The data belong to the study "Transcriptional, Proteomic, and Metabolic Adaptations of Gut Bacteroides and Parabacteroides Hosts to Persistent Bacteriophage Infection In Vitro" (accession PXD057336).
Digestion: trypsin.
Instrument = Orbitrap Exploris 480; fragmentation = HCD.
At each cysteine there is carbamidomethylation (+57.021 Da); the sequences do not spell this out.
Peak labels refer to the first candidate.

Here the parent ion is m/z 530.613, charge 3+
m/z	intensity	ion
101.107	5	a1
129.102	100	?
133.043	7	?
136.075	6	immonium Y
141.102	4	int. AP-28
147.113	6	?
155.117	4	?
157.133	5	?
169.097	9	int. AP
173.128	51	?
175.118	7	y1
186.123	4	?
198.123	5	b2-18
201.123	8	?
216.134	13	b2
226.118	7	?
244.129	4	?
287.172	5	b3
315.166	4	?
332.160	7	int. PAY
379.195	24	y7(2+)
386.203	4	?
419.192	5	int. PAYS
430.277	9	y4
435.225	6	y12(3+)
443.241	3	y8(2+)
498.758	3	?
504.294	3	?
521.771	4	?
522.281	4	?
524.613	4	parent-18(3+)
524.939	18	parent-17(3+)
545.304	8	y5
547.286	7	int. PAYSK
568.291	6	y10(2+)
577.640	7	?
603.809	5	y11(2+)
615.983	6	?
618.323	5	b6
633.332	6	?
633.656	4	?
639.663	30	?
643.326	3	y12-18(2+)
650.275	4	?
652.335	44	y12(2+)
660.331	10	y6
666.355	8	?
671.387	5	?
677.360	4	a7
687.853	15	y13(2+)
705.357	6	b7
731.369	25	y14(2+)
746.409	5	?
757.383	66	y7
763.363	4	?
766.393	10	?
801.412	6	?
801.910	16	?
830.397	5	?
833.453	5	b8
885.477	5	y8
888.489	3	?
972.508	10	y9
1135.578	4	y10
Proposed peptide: KSAPAYSKPDDAALR
Estimated confidence: 0.99
Elemental formula: C69H112N20O23 | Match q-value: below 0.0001 | From protein: Multifunctional fusion protein (msrB, A0A4Q5HC66) | Taxon: Bacteroides intestinalis | Neutral mass: 1588.817 Da | Order not fixed by the main ion series: A12-L14